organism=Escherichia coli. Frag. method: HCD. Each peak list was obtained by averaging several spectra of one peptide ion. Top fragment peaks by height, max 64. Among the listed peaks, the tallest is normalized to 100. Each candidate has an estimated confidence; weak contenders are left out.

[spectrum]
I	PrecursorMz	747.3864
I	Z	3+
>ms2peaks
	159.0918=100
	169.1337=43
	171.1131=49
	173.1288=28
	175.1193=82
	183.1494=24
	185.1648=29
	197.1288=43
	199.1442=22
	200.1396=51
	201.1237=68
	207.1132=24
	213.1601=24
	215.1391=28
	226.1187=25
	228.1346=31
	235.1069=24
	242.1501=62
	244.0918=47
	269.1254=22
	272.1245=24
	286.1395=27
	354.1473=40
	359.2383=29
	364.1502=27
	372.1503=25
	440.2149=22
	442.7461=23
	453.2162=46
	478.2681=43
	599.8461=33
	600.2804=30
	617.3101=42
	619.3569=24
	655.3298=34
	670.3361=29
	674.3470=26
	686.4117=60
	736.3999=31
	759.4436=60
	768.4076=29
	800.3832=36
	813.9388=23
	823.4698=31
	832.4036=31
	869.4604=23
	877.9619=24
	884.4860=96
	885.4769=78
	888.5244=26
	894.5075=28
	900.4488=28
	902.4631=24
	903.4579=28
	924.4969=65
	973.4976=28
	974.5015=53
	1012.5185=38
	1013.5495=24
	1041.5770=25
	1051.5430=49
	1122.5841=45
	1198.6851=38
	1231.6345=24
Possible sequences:
  GLDPQTPF[+0.9840]VVEATPLEADALR - probable
PTMs: deamidation on F8 | Molecular formula: C100H158N24O34 | Calculated mass: 2239.1372 Da | Cleavages seen: 6 of 20 | Protein match: Protein TusC (tusC, P45531) | Species: Escherichia coli | Order not fixed by the main ion series: G1-L2, P4-T13, P14-L15, E16-D18, A19-L20
Assignments: [(175.1193, "y1"), (359.2383, "y3"), (674.3470, "y6"), (884.4860, "y8"), (442.7461, "y8(2+)"), (171.1131, "b2"), (286.1395, "b3"), (885.4769, "y8 13C")]